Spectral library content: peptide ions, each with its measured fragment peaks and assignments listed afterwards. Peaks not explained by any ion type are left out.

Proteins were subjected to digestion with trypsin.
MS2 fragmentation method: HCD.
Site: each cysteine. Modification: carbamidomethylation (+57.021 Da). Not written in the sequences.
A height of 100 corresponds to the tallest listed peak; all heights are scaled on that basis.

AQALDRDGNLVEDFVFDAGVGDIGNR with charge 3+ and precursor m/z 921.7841
120.081 66 Imm-F
175.119 14 y1
200.103 36 b2
235.108 10 internal-DF-CO
245.077 9 internal-ED
263.103 14 internal-DF
271.140 9 b3
344.145 12 internal-VED
346.183 29 y3
362.172 11 internal-DFV
459.267 100 y4
509.240 8 internal-DFVF
574.295 24 y5
631.314 75 y6
699.337 34 b13²⁺
730.386 24 y7
787.407 88 y8
858.442 82 y9
941.440 30 b9
973.467 56 y10
1054.523 29 b10
1055.529 29 b10 isotope
1120.538 99 y11
1153.592 38 b11
1219.614 25 y12
1397.665 37 b13
Reliability: 99%

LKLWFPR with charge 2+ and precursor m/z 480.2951
120.081 81 Imm-F
158.093 6 y1-NH3
175.119 50 y1
242.186 13 b2
255.145 40 y2-NH3
272.172 33 y2
419.241 13 y3
605.320 52 y4
718.404 100 y5
Reliability: 98%

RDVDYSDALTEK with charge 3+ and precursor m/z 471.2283
129.103 58 y1-H2O
130.087 14 y1-NH3
136.076 100 Imm-Y
147.113 24 y1
258.145 11 y2-H2O
276.156 8 y2
371.203 10 b3
377.204 15 y3
486.231 70 b4
561.325 11 y5
649.295 10 b5
851.351 11 b7
Reliability: 99%

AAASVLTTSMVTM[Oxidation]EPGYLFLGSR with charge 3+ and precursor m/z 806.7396
115.087 8 a2
120.081 4 Imm-F
136.076 8 Imm-Y
143.082 15 b2
155.082 6 internal-PG
175.119 6 y1
214.119 9 b3
249.091 10 internal-TM[Oxidation]
277.086 7 internal-M[Oxidation]E
283.141 13 b4-H2O
301.151 3 b4
318.146 9 internal-PGY
319.174 13 y3
378.133 12 internal-TM[Oxidation]E
382.210 16 b5-H2O
400.219 6 b5
432.257 9 y4
495.295 3 b6-H2O
505.278 10 y9²⁺
579.326 23 y5
692.412 18 y6
855.471 10 y7
912.493 18 y8
1009.548 100 y9
1138.588 14 y10
1285.622 3 y11
1322.672 7 y12-CH4SO
1386.684 5 y12
Reliability: 95%

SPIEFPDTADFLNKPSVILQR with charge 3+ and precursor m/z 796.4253
120.081 13 Imm-F
157.097 28 a2
175.119 12 y1
183.149 15 internal-PI-CO
185.092 34 b2
211.144 10 internal-PI
213.087 7 internal-PD
215.139 5 internal-IE-CO
243.133 8 internal-IE
243.146 6 internal-NK
280.166 15 b3-H2O
298.176 22 b3
314.134 8 internal-PDT
340.186 13 internal-PIE
399.223 6 a4
409.208 6 b4-H2O
416.262 9 y3
427.219 37 b4
500.198 17 internal-PDTAD
529.345 7 y4
546.292 7 a5
574.287 12 b5
647.266 11 internal-PDTADF
715.452 6 y6
801.454 8 y14²⁺
812.498 100 y7
898.984 6 y16-NH3²⁺
907.494 32 y16²⁺
940.594 14 y8
981.027 16 y17²⁺
1045.550 5 y18²⁺
1054.636 28 y9
1167.719 15 y10
1314.791 9 y11
1429.813 7 y12
Reliability: 99%